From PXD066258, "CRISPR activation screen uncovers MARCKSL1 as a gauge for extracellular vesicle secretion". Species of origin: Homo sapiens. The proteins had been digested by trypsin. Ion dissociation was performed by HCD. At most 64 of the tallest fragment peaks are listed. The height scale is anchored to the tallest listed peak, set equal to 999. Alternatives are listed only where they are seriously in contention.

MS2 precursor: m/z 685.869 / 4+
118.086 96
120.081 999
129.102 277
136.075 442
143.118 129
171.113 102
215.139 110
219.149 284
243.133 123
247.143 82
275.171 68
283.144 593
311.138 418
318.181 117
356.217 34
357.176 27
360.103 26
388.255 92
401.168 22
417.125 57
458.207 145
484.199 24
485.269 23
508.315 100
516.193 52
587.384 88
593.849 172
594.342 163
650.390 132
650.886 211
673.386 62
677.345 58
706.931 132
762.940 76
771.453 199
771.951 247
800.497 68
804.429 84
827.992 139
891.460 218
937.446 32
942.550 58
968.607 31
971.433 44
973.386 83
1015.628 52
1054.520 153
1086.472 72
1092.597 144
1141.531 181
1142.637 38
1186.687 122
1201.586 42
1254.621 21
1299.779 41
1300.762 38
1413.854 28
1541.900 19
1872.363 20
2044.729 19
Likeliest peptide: FYFVGDEDLLEIIGNSKNVAKLQK, 99%
Elemental formula: C126H198N30O38
Theoretical neutral mass: 2739.4483 Da
Explained intensity: 76%
Backbone bonds with an ion: 14 of 23
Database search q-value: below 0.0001
Protein match: Cytoplasmic dynein 1 heavy chain 1 (DYNC1H1, Q14204)
Protein positions: 1629-1652
Organism: Homo sapiens
Precursor neutral mass: 2739.447 Da
Order not shown by the fragments: F1-Y2, G5-D8, G14-N15, S16-K17, N18-V19, A20-K21, Q23-K24
Annotation: {"275.171": "y2", "388.255": "y3", "587.384": "y5", "800.497": "y7", "1015.628": "y9", "508.315": "y9²⁺", "1186.687": "y11", "593.849": "y11²⁺", "1299.779": "y12", "650.390": "y12²⁺", "706.931": "y13²⁺", "1541.900": "y14", "771.453": "y14²⁺", "827.992": "y15²⁺", "1092.597": "y20²⁺", "311.138": "b2", "458.207": "b3", "973.386": "b8", "1086.472": "b9", "129.102": "y1-H2O", "762.940": "y14-NH3²⁺", "283.144": "a2", "143.118": "internal IG-CO", "171.113": "internal IG", "215.139": "internal LE-CO", "219.149": "internal FV-CO", "243.133": "internal LE", "247.143": "internal FV", "356.217": "internal LLE", "360.103": "internal DED", "401.168": "internal VGDE", "417.125": "internal GDED", "120.081": "Imm-F", "136.075": "Imm-Y", "771.951": "y14²⁺+i"}